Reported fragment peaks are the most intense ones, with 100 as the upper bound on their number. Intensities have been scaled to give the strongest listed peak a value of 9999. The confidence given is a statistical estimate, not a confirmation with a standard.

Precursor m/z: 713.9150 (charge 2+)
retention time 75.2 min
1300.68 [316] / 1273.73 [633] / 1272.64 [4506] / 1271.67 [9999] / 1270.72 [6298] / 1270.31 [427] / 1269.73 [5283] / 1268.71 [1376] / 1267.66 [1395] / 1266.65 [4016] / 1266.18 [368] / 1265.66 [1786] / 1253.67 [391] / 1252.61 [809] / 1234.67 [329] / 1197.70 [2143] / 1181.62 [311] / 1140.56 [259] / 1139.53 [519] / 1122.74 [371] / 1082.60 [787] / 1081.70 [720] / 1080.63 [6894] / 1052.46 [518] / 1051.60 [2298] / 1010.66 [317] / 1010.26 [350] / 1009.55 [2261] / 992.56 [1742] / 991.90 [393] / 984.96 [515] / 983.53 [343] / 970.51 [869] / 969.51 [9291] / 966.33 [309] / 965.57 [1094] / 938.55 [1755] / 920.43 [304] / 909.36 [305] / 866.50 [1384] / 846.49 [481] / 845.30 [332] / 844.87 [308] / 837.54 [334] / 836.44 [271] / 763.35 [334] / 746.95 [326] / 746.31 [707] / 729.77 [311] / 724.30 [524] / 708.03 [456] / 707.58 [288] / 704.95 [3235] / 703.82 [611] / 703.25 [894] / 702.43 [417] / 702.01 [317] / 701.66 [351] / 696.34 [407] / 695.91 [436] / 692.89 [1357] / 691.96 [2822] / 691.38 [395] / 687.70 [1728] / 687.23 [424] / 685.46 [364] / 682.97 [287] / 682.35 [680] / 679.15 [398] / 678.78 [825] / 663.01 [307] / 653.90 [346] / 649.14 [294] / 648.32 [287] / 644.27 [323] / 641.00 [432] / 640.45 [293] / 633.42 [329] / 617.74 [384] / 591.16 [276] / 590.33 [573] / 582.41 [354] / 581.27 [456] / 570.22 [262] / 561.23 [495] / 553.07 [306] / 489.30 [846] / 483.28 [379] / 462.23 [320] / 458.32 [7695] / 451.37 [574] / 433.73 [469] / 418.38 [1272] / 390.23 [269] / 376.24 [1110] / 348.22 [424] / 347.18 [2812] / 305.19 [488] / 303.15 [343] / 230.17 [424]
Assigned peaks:
ion	m/z
y(3)	347.18
b(1)	376.24
y(4)	462.23
b(2)	489.30
y(5)	561.23
b(3)	590.33
b(3) isotope	591.16
b(4)-H2O	685.46
p-H2O(2+)	704.95
y(6)	724.30
y(7)	837.54
b(5)	866.50
y(8)-H2O	920.43
y(8)	938.55
b(6)	965.57
y(9)	1051.60
y(9) isotope	1052.46
b(7)	1080.63
b(7) isotope	1081.70
b(8)	1181.62
b(9)-H2O	1234.67
b(9)	1252.61
b(9) isotope	1253.67
Proposed peptide: [+304.2071]-ALTLYVDTAR 99%
Molecular formula: C58[13C]7H108N14[15N]2O19
Theoretical neutral mass: 1425.8152 Da
Mass error: +0.2 ppm
Matched intensity: 24%
Backbone bonds with an ion: 9 of 9
From protein: Alanine racemase N-terminal domain-containing protein (KY5_4040, A0A291QBW1)
Residues: 2-11
Species: Streptomyces formicae
Observed mass: 1425.815 Da

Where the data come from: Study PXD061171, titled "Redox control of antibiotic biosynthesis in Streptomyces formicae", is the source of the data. Taxonomy: Streptomyces formicae. Experimental condition: material: whole-cell biomass; medium: SFM agar; time: 5 days growth. The enzyme used for digestion was trypsin. The mass spectrometer used was Orbitrap Eclipse, with CID as the fragmentation method. The fragment scans are low resolution (about ±0.5 m/z).